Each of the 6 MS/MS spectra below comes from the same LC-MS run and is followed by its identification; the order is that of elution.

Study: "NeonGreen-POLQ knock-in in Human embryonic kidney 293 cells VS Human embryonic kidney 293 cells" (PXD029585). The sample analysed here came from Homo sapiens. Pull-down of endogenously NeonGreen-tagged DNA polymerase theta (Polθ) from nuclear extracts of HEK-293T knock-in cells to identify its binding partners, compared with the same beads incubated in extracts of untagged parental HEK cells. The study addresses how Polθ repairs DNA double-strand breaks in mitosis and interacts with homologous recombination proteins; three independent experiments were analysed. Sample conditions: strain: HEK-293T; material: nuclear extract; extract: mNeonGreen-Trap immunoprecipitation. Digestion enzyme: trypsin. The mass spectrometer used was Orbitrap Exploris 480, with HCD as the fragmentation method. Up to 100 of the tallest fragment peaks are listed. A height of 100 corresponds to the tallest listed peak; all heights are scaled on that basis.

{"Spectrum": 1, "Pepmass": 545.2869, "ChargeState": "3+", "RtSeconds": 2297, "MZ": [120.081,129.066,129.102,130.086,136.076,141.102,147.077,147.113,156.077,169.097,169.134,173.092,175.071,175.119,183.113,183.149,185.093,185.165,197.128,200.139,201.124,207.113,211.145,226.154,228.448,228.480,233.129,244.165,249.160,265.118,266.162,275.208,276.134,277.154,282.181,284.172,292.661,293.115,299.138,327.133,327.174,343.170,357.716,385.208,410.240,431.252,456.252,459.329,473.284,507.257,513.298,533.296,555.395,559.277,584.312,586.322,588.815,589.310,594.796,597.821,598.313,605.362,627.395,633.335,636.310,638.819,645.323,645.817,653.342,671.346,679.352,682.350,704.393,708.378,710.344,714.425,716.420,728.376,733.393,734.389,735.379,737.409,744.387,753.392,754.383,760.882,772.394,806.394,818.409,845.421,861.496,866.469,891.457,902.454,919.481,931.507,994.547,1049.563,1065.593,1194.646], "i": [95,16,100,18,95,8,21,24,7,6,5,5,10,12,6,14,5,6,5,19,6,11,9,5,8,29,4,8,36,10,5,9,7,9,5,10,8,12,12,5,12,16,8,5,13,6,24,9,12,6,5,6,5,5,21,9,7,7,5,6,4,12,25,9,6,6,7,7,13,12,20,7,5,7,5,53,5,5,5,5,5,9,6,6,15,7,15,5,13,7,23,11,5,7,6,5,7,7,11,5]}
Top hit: LYYEAKEYDLAKK
Estimated probability: 0.99
Molecular formula: C77H116N16O23
Explained intensity: 32%
Ions assigned:
147.11,y(1)
275.21,y(2)
459.33,y(4)
737.41,y(6)
866.47,y(7)
994.55,y(8)
1065.59,y(9)
533.30,y(9)²⁺
1194.65,y(10)
597.82,y(10)²⁺
679.35,y(11)²⁺
760.88,y(12)²⁺
277.15,b(2)
129.10,y(1)-H2O
130.09,y(1)-NH3
588.82,y(10)-H2O²⁺
589.31,y(10)-NH3²⁺
735.38,b(12)-H2O²⁺
249.16,a(2)
136.08,immonium Y
Further peaks fit a co-eluting peptide: RADLQSTFSGGRIPK, charge 3, m/z 544.96; its peaks: y(2) 244.17, b(3) 343.17, b(4) 456.25, b(5) 584.31, y(6) 627.40, b(6) 671.35, y(7) 714.43, b(7) 772.39, y(8) 861.50

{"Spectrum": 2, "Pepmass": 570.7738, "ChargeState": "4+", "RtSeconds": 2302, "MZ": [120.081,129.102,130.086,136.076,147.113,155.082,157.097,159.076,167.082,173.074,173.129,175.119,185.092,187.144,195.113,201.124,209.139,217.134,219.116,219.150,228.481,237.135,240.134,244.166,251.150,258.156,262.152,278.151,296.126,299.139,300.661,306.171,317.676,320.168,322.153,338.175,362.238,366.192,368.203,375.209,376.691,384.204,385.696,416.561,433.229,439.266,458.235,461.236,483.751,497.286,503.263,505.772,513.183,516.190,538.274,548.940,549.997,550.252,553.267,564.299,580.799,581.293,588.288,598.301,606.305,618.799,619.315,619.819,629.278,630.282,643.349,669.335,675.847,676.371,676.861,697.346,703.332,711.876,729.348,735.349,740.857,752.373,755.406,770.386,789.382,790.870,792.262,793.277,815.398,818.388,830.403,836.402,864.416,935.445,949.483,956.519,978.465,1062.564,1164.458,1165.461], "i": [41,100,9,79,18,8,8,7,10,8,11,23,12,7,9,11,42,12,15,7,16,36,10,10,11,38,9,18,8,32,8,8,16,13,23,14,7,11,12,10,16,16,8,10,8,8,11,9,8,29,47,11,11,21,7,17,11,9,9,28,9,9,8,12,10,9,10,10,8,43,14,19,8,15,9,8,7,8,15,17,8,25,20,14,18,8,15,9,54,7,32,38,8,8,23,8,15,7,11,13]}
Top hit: M[Oxidation]VKQPCPSESDIITEEDKSK
Estimated probability: 0.99
Molecular formula: C94H158N24O37S2
Explained intensity: 23%
Protein: PC4 and SFRS1-interacting protein (PSIP1, O75475)
Location: 199-218
Ions assigned:
147.11,y(1)
362.24,y(3)
606.31,y(5)
735.35,y(6)
836.40,y(7)
949.48,y(8)
1062.56,y(9)
697.35,y(12)²⁺
740.86,y(13)²⁺
789.38,y(14)²⁺
375.21,b(3)
503.26,b(4)
300.66,b(5)²⁺
703.33,b(6)
129.10,y(1)-H2O
130.09,y(1)-NH3
588.29,y(5)-H2O
818.39,y(7)-H2O
580.80,y(10)-NH3²⁺
439.27,b(4)-CH4SO
219.12,a(2)
Further peaks fit a co-eluting peptide: HLSPYATLTVGDSSHK, charge 3, m/z 571.63; its peaks: b(2) 251.15, y(4) 458.24, b(5) 598.30, y(6) 630.28, b(6) 669.34, y(7) 729.35, b(7) 770.39, y(8) 830.40

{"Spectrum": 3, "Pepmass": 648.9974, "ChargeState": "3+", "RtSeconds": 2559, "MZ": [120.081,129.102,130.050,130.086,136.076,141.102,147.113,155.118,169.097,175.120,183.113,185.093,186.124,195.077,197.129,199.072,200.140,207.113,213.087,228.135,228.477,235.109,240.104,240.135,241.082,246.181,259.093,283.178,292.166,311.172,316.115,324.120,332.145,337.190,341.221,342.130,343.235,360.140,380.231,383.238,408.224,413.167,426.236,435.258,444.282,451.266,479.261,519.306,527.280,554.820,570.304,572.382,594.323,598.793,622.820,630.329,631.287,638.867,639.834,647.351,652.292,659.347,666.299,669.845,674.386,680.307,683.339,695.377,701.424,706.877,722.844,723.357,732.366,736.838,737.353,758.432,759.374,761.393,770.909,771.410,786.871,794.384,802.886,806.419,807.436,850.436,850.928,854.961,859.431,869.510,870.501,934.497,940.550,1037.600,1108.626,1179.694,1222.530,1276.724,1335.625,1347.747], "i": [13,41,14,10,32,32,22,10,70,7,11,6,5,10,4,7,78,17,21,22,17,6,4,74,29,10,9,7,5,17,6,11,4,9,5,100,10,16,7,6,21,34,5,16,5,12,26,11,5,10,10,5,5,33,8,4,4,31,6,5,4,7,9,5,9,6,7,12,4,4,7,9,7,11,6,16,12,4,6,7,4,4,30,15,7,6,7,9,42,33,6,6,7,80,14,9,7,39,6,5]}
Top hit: NILSSADYVERGQEHVK
Estimated probability: 0.90
Molecular formula: C83H133N25O29
Explained intensity: 22%
Protein: Syntaxin-4 (STX4, Q12846)
Location: 244-260
Ions assigned:
147.11,y(1)
246.18,y(2)
383.24,y(3)
622.82,y(10)²⁺
759.37,y(13)²⁺
802.89,y(14)²⁺
859.43,y(15)²⁺
228.14,b(2)
341.22,b(3)
129.10,y(1)-H2O
130.09,y(1)-NH3
794.38,y(14)-NH3²⁺
683.34,b(7)-H2O
200.14,a(2)
136.08,immonium Y

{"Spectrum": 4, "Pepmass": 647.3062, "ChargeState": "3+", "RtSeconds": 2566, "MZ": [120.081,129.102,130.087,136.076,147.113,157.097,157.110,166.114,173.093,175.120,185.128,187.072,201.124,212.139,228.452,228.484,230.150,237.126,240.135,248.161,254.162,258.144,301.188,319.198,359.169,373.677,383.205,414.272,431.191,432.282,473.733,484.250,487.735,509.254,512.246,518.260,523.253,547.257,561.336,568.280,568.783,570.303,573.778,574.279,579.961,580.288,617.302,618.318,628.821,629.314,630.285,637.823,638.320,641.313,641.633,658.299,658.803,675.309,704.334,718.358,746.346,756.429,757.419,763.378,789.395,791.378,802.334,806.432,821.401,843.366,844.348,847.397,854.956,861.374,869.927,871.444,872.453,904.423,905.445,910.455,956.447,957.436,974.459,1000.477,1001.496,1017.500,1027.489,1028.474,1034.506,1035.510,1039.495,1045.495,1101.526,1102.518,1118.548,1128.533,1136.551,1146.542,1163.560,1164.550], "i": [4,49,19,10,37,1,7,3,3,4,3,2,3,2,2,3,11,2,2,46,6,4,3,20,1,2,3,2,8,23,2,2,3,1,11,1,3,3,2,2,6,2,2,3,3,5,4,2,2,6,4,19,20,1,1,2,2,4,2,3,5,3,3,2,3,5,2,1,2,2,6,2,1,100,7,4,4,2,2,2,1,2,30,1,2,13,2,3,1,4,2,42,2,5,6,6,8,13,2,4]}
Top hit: SDRPVYEGPSMFGGERR
Estimated probability: 0.90
Molecular formula: C82H126N26O27S
Explained intensity: 7%
Protein: YLP motif-containing protein 1 (YLPM1, P49750)
Location: 1770-1786
Ions assigned:
175.12,y(1)
166.11,y(2)²⁺
547.26,y(10)²⁺
791.38,y(14)²⁺
579.96,y(15)³⁺
359.17,b(3)
718.36,b(6)
847.40,b(7)
904.42,b(8)
157.11,y(1)-H2O
641.31,parent-H2O³⁺
641.63,parent-NH3³⁺
120.08,immonium F
136.08,immonium Y

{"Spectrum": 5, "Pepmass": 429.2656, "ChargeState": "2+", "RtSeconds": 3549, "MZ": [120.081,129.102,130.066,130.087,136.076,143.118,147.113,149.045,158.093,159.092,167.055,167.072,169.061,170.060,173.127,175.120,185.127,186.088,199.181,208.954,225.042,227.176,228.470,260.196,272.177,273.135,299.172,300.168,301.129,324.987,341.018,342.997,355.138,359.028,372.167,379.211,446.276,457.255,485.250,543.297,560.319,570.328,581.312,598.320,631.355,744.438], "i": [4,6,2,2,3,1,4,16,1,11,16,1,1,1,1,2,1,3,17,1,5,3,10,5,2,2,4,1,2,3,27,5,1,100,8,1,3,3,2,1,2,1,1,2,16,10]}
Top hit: ILANWLK
Estimated probability: 0.99
Molecular formula: C42H68N10O9
Explained intensity: 30%
Protein: Germinal-center associated nuclear protein (MCM3AP, O60318)
Location: 1380-1386
Ions assigned:
147.11,y(1)
260.20,y(2)
446.28,y(3)
560.32,y(4)
631.36,y(5)
744.44,y(6)
227.18,b(2)
129.10,y(1)-H2O
130.09,y(1)-NH3
543.30,y(4)-NH3
581.31,b(5)-NH3
199.18,a(2)
299.17,int(LAN)
372.17,int(ANW)
485.25,int(LANW)
159.09,immonium W

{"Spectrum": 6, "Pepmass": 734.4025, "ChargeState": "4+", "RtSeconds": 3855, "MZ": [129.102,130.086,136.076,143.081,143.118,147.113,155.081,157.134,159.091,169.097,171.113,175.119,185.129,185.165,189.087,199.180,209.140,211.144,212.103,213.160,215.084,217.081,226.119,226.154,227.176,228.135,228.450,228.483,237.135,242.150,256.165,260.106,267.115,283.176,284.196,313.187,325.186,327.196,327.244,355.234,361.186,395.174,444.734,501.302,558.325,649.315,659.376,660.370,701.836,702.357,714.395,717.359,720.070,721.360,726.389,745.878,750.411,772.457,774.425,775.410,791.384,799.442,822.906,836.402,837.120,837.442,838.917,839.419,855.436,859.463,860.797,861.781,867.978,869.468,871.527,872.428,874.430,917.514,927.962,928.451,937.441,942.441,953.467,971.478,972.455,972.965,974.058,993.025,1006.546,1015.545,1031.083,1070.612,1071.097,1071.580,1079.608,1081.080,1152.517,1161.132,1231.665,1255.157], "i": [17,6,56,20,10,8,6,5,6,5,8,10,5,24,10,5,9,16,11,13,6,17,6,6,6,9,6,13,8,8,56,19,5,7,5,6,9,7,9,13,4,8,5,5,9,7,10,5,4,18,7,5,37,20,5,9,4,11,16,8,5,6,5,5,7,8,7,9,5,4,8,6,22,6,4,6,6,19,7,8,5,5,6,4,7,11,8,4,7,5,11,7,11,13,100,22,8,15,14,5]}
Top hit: AALVAGMYPNLVHVDRENLVLTGPKEK
Estimated probability: 0.99
Molecular formula: C131H216N36O38S
Explained intensity: 61%
Protein: 3'-5' RNA helicase YTHDC2 (YTHDC2, Q9H6S0)
Location: 973-999
Ions assigned:
147.11,y(1)
501.30,y(4)
558.33,y(5)
659.38,y(6)
772.46,y(7)
871.53,y(8)
799.44,y(14)²⁺
867.98,y(15)²⁺
917.51,y(16)²⁺
974.06,y(17)²⁺
1031.08,y(18)²⁺
1079.61,y(19)²⁺
720.07,y(19)³⁺
1161.13,y(20)²⁺
774.43,y(20)³⁺
1255.16,y(22)²⁺
837.12,y(22)³⁺
860.80,y(23)³⁺
143.08,b(2)
256.17,b(3)
355.23,b(4)
129.10,y(1)-H2O
130.09,y(1)-NH3
242.15,y(4)-H2O²⁺
859.46,y(15)-NH3²⁺
1070.61,y(19)-H2O²⁺
1071.10,y(19)-NH3²⁺
971.48,b(10)-NH3
143.12,int(VA-CO)
155.08,int(GP)
157.13,int(AL-CO)
171.11,int(VA)
185.13,int(AL)
185.17,int(LV-CO)
209.14,int(VH-CO)
212.10,int(PN)
213.16,int(LV)
226.15,int(PK)
228.14,int(NL)
237.14,int(VH)
260.11,int(AGM)
283.18,int(GPK)
284.20,int(ALV)
325.19,int(PNL)
136.08,immonium Y